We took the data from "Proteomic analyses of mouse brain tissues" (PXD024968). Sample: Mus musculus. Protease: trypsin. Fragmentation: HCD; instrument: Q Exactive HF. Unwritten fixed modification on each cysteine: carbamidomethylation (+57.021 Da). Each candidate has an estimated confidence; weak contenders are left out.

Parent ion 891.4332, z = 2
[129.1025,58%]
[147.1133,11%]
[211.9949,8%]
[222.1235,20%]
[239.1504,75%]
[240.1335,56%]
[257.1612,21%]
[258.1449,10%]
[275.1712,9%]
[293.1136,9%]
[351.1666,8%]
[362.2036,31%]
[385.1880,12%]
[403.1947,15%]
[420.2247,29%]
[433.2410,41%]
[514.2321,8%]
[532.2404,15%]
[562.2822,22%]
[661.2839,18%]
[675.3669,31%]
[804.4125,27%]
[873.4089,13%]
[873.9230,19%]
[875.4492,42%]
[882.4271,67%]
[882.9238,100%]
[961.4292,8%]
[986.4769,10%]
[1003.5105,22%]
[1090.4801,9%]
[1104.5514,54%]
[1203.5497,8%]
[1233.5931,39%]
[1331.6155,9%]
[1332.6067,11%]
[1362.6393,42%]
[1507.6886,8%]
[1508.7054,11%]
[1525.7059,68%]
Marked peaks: 882.9238 prec-NH3²⁺, 239.1504 b2-H2O, 1525.7059 y13, 882.4271 prec-H2O²⁺, 129.1025 y1-H2O, 240.1335 b2-NH3, 1104.5514 y10, 875.4492 y8, 1362.6393 y12, 433.2410 y4, 1233.5931 y11, 675.3669 y6, 362.2036 y3, 420.2247 b3, 804.4125 y7, 562.2822 y5, 1003.5105 y9, 257.1612 b2, 661.2839 b5-NH3, 403.1947 b3-NH3, 532.2404 b4-NH3, 147.1133 y1, 1332.6067 b11-NH3, 258.1449 y2-NH3, 986.4769 y9-NH3, 1090.4801 b9-NH3, 1331.6155 b11-H2O, 293.1136 int(YE), 275.1712 y2, 1507.6886 b13, 1203.5497 b10-NH3, 961.4292 b8-NH3
Peptide call: QKYEETQAELEASQK
Certainty: almost certain, 99%
Mods: none
Precursor error: +2.2 ppm
Share of listed intensity explained: 91%
Cleavages seen: 13 of 14
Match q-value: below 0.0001
Protein: Myosin-4 (Myh4, Q5SX39)
Precursor neutral mass: 1780.852 Da
Order not fixed by the main ion series: Q1-K2